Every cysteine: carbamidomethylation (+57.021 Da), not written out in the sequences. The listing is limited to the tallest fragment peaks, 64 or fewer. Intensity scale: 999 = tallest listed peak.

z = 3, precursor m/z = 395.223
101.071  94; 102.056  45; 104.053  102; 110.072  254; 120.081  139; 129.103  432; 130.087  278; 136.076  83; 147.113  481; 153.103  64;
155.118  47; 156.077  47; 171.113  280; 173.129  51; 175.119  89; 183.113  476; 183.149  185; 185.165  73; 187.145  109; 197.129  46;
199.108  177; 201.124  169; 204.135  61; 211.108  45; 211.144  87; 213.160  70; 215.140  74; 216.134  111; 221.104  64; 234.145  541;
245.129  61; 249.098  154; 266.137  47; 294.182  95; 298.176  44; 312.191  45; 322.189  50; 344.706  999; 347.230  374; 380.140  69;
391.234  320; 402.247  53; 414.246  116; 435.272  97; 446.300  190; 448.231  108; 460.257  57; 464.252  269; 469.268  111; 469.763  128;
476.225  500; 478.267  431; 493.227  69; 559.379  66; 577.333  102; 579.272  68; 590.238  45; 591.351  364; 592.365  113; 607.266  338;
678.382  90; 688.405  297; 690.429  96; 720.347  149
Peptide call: EVQHMLVLSK
Match confidence: 99%
Modified residues: none
Molecular formula: C52H90N14O15S
Bonds covered: 8 of 9
From protein: Coiled-coil domain containing 137 (CCDC137, A0A8V1ANZ5)
Position in protein: 130-139
Protein's organism: Gallus gallus
Neutral mass: 1182.647 Da
Order taken from the database: E1-V2
Assigned peaks: 147.113: y1 +K; 234.145: y2 +S; 347.230: y3 +L; 446.300: y4 +V; 559.379: y5 +L; 690.429: y6 +M; 414.246: y7^2 +H; 478.267: y8^2 +Q; 129.103: y1-H2O; 130.087: y1-NH3; 216.134: y2-H2O; 215.140: y4-NH3^2; 469.268: y8-H2O^2; 469.763: y8-NH3^2; 211.108: b2-H2O; 476.225: b4-H2O; 607.266: b5-H2O; 720.347: b6-H2O; 102.056: a1; 201.124: a2; 185.165: internal LV-CO; 213.160: internal LV; 101.071: immonium Q; 104.053: immonium M; 110.072: immonium H

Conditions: A survey of the proteomes of about 100 taxonomically diverse organisms from all kingdoms of life (bacteria, archaea, protists, fungi, plants, animals), measured with one standardized workflow using a microstructured chromatography column. Eukaryotic digests were split into 8 high-pH reversed-phase fractions, while prokaryotes were measured as single runs. The data are used to compare proteome composition across species and to train peptide property prediction. Automated in-StageTip (PreOmics iST) lysis, reduction and alkylation at 95 °C, trypsin/LysC digestion; eukaryotic peptides fractionated into 8 high-pH reversed-phase fractions; nanoLC on uPAC micropillar columns, label-free DDA on Q Exactive HF-X. Proteins were proteolysed with trypsin. MS2 fragmentation method: HCD.